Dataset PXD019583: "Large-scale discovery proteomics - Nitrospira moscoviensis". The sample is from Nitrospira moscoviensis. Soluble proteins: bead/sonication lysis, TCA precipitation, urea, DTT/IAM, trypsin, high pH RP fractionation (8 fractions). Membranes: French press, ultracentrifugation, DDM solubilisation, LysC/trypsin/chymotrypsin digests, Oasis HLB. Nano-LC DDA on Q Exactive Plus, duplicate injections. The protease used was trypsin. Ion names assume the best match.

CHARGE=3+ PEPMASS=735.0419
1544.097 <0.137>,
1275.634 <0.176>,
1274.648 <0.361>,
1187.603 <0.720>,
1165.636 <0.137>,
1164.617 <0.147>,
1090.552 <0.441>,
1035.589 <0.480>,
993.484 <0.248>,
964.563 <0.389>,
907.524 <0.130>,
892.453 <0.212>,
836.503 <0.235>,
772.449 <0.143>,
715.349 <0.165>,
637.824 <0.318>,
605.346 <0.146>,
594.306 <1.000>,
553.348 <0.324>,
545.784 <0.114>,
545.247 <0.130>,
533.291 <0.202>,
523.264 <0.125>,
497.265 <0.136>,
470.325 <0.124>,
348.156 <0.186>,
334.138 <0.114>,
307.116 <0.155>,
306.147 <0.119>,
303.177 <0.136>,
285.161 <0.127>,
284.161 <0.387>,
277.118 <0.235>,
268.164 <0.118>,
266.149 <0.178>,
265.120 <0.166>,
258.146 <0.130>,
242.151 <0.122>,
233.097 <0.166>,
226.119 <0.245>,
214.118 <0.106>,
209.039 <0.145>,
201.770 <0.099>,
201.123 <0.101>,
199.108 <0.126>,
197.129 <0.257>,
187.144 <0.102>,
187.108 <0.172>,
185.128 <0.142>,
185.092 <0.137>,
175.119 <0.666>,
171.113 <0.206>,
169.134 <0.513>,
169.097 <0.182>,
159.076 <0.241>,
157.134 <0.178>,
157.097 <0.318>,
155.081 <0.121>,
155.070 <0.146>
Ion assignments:
- 175.119: y1
- 303.177: y2
- 605.346: y5
- 892.453: y8
- 993.484: y9
- 1090.552: y10
- 545.784: y10++
- 1187.603: y11
- 594.306: y11++
- 1274.648: y12
- 637.824: y12++
- 545.247: b6-H2O
- 715.349: b8-H2O
- 214.118: int GVG
- 258.146: int TGV
- 266.149: int PVS-H2O
- 268.164: int GLP
- 284.161: int PVS
Interpretation: SSMTGVGLPVSPPTSAESSKQR - 0.90
Molecular formula: C91H155N27O34S | Calculated monoisotopic mass: 2202.0950 Da | Share of listed intensity explained: 42% | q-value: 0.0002 | Protein: Uncharacterized protein (NITMOv2_4135, A0A0K2GIS9) | Taxon: Nitrospira moscoviensis | Measured neutral mass: 2202.104 Da | Order taken from the database: S1-V10, S15-E17, S18-K20